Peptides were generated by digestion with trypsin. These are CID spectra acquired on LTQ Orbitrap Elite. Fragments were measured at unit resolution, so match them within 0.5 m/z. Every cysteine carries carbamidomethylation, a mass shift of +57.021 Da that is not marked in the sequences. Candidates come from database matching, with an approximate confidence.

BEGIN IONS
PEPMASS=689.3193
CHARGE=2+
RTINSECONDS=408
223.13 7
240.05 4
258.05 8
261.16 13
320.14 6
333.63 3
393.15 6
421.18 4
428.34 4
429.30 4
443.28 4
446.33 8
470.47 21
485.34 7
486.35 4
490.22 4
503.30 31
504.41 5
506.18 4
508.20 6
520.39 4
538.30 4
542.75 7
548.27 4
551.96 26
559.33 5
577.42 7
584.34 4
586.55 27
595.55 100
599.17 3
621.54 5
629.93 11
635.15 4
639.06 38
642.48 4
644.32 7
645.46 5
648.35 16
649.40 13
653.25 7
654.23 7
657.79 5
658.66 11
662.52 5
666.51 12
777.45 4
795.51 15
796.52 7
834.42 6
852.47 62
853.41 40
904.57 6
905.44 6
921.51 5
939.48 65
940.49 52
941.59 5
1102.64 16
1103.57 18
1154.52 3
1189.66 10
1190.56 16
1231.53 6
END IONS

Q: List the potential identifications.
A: TSSYSGEYGGKGGK
Chance of being right: 99%
Close rivals: nothing close

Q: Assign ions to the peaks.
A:
261.16: y3
446.33: y5
503.30: y6
666.51: y7
795.51: y8
852.47: y9
939.48: y10
470.47: y10²⁺
1102.64: y11
551.96: y11²⁺
1189.66: y12
595.55: y12²⁺
639.06: y13²⁺
1231.53: b13
428.34: y5-H2O
485.34: y6-H2O
648.35: y7-H2O
777.45: y8-H2O
834.42: y9-H2O
921.51: y10-H2O
586.55: y12-H2O²⁺
629.93: y13-H2O²⁺
421.18: b4-H2O
508.20: b5-H2O
504.41: y6 M+1
796.52: y8 M+1
853.41: y9 M+1

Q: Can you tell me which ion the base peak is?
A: The peak at m/z 595.55 is the ion y12²⁺, which here means the last 12 residues (SYSGEYGGKGGK), charge 2+.

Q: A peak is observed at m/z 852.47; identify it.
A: It is y9 at m/z 852.47: the last 9 residues (GEYGGKGGK), charge 1+.

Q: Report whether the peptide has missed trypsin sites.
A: It contains 1, located after K11.